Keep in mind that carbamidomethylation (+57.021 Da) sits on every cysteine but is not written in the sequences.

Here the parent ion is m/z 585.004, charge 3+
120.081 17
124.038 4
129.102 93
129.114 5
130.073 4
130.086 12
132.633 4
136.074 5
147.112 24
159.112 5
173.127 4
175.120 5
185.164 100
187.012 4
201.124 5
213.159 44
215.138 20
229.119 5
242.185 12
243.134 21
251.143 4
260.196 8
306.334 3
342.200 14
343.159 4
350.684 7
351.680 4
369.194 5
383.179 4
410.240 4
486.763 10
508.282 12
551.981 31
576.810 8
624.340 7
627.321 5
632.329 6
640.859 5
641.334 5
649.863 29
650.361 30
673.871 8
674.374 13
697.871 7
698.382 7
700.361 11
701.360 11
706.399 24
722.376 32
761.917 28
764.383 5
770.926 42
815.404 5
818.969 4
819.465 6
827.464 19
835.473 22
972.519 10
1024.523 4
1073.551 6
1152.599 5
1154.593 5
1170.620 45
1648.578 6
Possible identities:
- VLEIKPTHLSNNFLK 99%
Modifications: none; Chemical formula: C81H133N21O22; Theoretical neutral mass: 1751.9934 Da; Share of listed intensity explained: 77%; Bonds covered: 10 of 14; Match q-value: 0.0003; Protein's organism: Caenorhabditis elegans; Neutral mass: 1751.990 Da; Order taken from the database: P6-T7, H8-L9, S10-N12
Peak annotations:
m/z 147.112: y1
m/z 260.196: y2
m/z 722.376: y6
m/z 972.519: y8
m/z 486.763: y8++
m/z 1170.620: y10
m/z 649.863: y11++
m/z 706.399: y12++
m/z 770.926: y13++
m/z 827.464: y14++
m/z 551.981: y14+++
m/z 213.159: b2
m/z 342.200: b3
m/z 673.871: b12++
m/z 129.102: y1-H2O
m/z 130.086: y1-NH3
m/z 242.185: y2-H2O
m/z 1152.599: y10-H2O
m/z 576.810: y10-H2O++
m/z 640.859: y11-H2O++
m/z 761.917: y13-H2O++
m/z 185.164: a2
m/z 173.127: int LS-CO
m/z 201.124: int LS
m/z 215.138: int LE-CO
m/z 243.134: int LE
m/z 120.081: immonium F
m/z 650.361: y11++ iso1
m/z 674.374: b12++ iso1

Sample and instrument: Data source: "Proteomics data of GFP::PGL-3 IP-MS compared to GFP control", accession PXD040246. The sample was taken from Caenorhabditis elegans. Sample details: material: embryos; treatment: heat stress (26 °C); extract: GFP-Trap immunoprecipitation. Peptides were generated by digestion with trypsin. Setup: Orbitrap Exploris 480, HCD.